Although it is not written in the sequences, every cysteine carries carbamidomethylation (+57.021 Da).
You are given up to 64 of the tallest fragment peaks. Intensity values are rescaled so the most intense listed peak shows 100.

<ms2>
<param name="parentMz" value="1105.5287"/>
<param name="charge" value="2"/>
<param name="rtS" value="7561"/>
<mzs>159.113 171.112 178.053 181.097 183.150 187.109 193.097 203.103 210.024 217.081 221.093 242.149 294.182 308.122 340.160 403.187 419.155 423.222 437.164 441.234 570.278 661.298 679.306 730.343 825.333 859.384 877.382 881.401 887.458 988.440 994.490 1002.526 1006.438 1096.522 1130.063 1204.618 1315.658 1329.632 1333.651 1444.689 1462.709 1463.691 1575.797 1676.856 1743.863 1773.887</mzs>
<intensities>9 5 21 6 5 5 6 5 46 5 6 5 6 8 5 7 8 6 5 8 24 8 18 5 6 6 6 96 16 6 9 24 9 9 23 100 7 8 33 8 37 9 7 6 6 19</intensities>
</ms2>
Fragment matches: 203.103 is y2; 340.160 is y3; 881.401 is y8; 994.490 is y9; 1204.618 is y11; 1333.651 is y12; 1462.709 is y13; 1575.797 is y14; 1676.856 is y15; 1773.887 is y16; 887.458 is y16++; 221.093 is b2; 308.122 is b3; 437.164 is b4; 877.382 is b8; 1006.438 is b9; 1329.632 is b12; 1315.658 is y12-H2O; 1444.689 is y13-H2O; 419.155 is b4-H2O; 730.343 is b7-H2O; 859.384 is b8-H2O; 988.440 is b9-H2O; 193.097 is a2; 1096.522 is p-H2O++; 217.081 is internal SE; 441.234 is internal EPTL; 570.278 is internal PTLEE; 679.306 is internal PEDVTH
Proposed sequence: GYSEPTLEEPLLPEDVTHPS
Probability: 99%
Other candidates: none found
Modifications: none
Chemical formula: C98H148N22O36
Monoisotopic mass: 2209.0427 Da
Error: +0.1 ppm
Cleavages seen: 12 of 19
Residues the ladder does not order: G1-Y2, P10-L11, P13-T17, P19-S20

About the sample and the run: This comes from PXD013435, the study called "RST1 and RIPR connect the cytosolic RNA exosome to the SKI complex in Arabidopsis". Source species: Arabidopsis thaliana. Recorded for this sample: strain: Col-0; material: flower buds. The proteins were cleaved with trypsin. The instrument used was Q Exactive.